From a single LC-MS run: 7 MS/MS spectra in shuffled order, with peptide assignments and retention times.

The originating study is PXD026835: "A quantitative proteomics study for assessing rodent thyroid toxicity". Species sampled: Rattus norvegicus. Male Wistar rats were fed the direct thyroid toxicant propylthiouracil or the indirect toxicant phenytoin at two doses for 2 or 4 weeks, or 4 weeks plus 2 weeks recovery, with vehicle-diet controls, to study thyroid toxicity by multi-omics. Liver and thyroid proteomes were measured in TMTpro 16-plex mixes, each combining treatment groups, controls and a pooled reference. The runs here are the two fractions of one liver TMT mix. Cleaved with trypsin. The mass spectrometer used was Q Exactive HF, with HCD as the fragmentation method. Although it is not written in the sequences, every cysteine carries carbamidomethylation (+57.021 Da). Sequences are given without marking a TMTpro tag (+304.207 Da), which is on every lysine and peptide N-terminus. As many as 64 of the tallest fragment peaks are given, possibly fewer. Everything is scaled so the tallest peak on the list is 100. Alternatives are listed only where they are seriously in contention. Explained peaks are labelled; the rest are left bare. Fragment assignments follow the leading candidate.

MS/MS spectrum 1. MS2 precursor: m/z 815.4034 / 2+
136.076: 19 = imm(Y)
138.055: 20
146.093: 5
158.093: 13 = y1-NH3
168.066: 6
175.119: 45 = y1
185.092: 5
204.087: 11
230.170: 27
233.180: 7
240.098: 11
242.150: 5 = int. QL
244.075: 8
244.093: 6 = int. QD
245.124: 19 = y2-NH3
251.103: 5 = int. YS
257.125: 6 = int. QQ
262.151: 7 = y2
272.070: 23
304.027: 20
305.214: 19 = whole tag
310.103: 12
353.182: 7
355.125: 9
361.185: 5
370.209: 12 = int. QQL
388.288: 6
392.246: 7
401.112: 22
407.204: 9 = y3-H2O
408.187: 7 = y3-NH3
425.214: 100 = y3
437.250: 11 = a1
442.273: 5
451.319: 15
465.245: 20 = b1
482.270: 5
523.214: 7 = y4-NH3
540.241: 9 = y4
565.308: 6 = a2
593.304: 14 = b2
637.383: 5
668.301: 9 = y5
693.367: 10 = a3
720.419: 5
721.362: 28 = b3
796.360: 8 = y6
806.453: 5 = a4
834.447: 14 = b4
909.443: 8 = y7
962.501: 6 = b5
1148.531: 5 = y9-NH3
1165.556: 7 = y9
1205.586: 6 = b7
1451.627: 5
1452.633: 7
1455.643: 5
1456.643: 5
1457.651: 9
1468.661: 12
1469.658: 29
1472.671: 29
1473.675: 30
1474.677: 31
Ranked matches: {"CQQLQQDYSR": "99%"}
Retention time: 41.2 min

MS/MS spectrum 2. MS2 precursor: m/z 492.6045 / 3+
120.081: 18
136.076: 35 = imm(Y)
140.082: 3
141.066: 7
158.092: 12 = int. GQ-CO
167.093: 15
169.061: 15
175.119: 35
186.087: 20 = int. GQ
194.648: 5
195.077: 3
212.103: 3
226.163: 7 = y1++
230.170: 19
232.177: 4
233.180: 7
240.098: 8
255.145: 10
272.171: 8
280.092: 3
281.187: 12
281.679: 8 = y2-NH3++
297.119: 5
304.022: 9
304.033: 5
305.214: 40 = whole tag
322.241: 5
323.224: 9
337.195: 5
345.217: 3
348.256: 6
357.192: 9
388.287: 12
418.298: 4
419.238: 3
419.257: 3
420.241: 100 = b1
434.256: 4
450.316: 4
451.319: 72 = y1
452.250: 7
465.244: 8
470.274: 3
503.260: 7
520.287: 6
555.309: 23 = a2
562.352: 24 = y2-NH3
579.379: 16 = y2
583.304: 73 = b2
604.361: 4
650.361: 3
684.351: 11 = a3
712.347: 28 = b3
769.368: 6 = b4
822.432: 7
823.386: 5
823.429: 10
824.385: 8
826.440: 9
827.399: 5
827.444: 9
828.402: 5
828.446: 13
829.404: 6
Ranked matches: {"DYEGQQK": "98%"}
Retention time: 38.4 min

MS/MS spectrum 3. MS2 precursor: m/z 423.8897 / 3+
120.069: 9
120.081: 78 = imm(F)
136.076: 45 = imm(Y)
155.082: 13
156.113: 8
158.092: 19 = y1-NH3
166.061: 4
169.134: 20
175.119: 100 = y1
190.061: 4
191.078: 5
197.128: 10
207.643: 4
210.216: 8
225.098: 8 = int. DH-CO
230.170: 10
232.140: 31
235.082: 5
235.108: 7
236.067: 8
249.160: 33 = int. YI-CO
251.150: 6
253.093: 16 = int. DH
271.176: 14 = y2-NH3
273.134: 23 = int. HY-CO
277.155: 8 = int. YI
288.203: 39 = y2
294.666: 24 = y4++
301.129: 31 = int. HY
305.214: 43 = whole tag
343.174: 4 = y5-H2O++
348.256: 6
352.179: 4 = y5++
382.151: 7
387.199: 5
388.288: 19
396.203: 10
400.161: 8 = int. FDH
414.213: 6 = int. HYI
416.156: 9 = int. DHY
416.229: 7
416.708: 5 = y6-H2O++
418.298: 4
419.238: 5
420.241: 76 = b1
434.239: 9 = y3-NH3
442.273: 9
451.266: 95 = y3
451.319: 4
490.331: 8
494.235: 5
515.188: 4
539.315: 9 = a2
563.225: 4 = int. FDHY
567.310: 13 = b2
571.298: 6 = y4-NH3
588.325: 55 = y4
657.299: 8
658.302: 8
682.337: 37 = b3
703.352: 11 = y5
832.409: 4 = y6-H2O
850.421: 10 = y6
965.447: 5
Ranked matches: {"DFDHYIR": "99%"}
Retention time: 52.8 min

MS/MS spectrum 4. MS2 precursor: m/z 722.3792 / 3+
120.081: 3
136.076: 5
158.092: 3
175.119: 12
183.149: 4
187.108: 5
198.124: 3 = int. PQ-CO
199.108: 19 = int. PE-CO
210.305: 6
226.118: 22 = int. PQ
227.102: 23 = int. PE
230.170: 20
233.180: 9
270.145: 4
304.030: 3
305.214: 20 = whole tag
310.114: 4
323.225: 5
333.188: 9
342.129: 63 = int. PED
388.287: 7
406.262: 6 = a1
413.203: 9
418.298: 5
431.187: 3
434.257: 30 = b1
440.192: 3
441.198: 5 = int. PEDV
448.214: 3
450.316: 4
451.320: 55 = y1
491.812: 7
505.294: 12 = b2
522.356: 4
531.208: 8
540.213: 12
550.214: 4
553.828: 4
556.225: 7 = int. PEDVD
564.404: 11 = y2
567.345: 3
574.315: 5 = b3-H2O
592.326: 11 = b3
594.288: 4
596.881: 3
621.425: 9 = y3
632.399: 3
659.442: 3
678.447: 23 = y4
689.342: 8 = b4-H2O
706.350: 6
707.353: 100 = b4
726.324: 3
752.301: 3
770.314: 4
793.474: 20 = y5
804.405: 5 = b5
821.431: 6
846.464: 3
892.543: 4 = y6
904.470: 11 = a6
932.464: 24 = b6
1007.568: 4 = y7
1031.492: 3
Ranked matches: {"EASDPQPEDVDGGLK": "99%"}
Retention time: 61.6 min

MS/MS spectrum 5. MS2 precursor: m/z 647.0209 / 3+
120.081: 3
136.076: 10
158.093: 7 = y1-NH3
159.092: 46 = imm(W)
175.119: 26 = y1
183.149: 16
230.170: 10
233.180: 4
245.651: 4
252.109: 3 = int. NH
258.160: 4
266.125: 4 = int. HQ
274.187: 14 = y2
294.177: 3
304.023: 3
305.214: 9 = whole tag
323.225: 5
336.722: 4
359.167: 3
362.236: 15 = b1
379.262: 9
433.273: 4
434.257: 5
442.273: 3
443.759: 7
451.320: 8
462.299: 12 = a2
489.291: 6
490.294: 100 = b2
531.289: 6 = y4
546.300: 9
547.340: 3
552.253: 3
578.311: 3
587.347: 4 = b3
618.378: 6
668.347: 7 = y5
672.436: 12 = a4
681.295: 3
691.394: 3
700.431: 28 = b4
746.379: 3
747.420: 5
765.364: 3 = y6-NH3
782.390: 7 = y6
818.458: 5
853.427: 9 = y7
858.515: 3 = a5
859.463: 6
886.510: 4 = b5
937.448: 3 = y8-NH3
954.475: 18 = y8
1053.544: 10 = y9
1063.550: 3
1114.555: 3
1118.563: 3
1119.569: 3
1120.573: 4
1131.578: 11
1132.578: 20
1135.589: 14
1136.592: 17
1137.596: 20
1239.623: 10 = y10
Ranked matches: {"GQPIWVTANHQEVR": "99%"}
Retention time: 53.0 min

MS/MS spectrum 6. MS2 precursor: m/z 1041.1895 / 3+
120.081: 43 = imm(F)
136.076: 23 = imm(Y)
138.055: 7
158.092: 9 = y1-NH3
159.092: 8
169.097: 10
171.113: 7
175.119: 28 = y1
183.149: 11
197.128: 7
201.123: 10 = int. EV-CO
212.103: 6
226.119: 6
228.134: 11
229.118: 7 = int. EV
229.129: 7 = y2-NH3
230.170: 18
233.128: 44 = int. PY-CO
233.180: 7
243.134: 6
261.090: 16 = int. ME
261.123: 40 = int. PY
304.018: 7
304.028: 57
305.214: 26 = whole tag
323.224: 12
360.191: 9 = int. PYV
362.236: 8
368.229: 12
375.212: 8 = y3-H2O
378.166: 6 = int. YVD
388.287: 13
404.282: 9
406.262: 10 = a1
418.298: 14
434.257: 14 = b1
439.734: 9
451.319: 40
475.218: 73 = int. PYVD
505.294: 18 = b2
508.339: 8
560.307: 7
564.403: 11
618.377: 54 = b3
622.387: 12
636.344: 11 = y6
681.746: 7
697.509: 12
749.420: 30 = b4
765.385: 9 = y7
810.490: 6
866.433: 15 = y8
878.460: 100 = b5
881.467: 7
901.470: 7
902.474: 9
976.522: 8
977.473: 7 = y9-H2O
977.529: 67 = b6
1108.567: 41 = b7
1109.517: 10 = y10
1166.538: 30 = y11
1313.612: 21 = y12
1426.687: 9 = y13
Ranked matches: {"EALMEVMPYVDILFGNETEAATFAR": "99%"}
Retention time: 127.8 min

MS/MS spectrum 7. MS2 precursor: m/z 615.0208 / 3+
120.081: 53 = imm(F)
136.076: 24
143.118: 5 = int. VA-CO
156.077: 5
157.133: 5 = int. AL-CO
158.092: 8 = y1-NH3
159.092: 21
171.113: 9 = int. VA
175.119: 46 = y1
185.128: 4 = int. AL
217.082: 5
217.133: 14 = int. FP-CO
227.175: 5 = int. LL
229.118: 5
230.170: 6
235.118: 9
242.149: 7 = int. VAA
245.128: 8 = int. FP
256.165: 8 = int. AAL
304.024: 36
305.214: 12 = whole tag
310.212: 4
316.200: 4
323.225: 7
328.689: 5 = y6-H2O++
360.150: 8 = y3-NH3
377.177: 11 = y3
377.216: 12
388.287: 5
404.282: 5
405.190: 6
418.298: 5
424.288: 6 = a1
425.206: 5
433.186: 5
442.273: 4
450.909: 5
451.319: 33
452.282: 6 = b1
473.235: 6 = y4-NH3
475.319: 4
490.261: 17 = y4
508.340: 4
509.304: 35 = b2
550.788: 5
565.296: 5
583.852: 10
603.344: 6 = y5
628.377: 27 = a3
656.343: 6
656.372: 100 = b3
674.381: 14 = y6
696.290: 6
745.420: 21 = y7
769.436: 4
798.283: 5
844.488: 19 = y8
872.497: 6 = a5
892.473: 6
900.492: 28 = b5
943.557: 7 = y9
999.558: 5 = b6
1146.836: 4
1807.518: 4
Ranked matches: {"FGFPFVVAALLSDR": "99%"}
Retention time: 127.4 min